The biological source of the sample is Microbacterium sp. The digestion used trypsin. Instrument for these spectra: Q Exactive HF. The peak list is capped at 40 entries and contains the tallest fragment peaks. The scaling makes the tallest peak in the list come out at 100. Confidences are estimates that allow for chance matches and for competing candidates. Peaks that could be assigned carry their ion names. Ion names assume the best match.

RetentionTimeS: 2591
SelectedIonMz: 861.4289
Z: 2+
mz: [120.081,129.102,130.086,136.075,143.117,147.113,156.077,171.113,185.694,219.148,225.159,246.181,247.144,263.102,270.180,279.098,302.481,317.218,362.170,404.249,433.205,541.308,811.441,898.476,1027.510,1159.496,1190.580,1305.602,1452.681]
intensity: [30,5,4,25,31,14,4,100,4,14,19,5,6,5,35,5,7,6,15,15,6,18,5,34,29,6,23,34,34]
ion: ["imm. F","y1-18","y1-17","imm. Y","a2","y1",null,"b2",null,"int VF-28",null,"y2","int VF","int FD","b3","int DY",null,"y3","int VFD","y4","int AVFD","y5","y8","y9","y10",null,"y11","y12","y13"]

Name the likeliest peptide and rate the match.
VAVFDYESGNVHSAVK
Confidence: firm, 99%

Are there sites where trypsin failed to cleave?
No missed sites.

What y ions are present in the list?
y1, y2, y3, y4, y5, y8, y9, y10, y11, y12 and y13.

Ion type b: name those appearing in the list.
b2 and b3.